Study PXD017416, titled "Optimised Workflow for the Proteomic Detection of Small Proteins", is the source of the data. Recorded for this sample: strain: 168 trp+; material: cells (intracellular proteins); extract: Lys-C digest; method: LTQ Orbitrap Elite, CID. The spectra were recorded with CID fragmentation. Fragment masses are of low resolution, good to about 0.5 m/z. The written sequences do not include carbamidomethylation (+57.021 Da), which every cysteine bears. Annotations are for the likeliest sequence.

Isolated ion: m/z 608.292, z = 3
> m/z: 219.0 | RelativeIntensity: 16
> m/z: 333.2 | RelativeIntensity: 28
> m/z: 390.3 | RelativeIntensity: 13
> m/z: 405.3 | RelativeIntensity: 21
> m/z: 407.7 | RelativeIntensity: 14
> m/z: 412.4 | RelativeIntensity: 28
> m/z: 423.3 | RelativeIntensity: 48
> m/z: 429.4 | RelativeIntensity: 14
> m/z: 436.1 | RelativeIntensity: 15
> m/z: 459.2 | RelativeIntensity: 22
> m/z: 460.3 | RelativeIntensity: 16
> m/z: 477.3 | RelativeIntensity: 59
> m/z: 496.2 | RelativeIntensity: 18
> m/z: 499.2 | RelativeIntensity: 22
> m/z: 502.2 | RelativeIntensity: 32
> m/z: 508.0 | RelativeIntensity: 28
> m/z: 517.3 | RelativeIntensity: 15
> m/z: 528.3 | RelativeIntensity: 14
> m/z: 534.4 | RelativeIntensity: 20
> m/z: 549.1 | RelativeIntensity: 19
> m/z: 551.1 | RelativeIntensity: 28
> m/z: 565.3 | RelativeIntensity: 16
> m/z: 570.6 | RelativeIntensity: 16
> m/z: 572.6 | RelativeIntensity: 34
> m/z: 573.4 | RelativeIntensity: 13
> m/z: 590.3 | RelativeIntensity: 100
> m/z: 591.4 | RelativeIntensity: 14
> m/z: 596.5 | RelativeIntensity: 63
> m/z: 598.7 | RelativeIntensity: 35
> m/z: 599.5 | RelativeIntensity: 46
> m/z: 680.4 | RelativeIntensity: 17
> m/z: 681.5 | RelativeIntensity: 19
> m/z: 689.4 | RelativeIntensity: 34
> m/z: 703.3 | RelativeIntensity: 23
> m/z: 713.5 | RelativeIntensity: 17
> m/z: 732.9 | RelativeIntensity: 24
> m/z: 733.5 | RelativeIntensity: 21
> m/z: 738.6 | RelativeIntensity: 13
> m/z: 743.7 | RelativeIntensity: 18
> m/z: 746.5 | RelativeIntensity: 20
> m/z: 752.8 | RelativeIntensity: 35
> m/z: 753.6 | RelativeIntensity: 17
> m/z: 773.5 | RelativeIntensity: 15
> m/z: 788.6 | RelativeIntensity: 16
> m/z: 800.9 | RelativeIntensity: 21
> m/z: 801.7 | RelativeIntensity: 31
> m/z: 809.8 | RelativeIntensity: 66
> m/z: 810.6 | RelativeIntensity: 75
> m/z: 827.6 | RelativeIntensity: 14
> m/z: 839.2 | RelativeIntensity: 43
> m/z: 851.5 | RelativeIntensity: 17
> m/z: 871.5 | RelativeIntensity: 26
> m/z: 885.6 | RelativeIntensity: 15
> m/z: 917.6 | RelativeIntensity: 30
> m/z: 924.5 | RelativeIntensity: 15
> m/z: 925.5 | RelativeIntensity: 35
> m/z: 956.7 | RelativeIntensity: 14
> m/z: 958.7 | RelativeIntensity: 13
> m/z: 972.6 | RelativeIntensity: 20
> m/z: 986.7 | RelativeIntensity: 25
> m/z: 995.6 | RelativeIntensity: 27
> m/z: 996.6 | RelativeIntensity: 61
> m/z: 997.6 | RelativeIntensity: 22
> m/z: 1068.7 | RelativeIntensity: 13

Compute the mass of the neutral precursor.
Taking the proton mass 1.00728 off the m/z and then multiplying by 3 gives 1821.854 Da.

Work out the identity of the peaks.
713.5: y(6)+
407.7: y(7)++
871.5: y(8)+
436.1: y(8)++
972.6: y(9)+
703.3: y(12)++
752.8: y(13)++
502.2: y(13)+++
809.8: y(14)++
851.5: b(7)+
746.5: b(13)++
839.2: b(15)++

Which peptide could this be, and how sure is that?
GFDVRYLTGTDEHGQK, probable